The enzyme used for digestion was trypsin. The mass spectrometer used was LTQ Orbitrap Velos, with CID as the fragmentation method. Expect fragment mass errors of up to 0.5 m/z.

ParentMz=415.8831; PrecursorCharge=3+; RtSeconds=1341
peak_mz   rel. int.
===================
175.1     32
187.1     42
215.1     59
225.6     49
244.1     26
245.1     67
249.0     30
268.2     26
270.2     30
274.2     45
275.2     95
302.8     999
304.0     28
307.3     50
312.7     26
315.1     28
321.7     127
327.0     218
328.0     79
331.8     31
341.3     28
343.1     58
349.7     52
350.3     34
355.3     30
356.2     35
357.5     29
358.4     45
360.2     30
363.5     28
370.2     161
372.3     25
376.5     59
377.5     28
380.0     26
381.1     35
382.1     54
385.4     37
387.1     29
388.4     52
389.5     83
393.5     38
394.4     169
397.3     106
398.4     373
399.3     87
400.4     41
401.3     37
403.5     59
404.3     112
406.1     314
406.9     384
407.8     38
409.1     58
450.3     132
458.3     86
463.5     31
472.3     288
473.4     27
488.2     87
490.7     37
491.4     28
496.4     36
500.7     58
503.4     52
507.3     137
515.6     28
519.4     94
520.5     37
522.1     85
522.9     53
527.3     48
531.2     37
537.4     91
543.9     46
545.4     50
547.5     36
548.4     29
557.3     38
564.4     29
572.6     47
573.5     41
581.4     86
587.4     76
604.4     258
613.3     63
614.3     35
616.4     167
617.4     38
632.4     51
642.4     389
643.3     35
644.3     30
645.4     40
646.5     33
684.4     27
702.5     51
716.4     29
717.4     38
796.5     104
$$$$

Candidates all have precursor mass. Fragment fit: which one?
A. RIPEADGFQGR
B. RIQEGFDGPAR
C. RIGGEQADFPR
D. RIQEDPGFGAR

It's D: RIQEDPGFGAR. Matched b and y ions: 11 for A, 12 for B, 7 for C and 18 for D.

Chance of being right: 0.99
Peak labels:
| m/z | ion |
|---|---|
| 302.8 | y6^2 |
| 642.4 | b5 |
| 398.4 | b3 |
| 472.3 | b8^2 |
| 604.4 | y6 |
| 370.2 | b6^2 or a3 |
| 507.3 | y5 |
| 450.3 | y4 |
| 321.7 | b5^2 |
| 796.5 | b7 |
| 399.3 | b3+i |
| 527.3 | b4 |
| 643.3 | b5+i |
| 175.1 | y1 |
| 270.2 | b2 |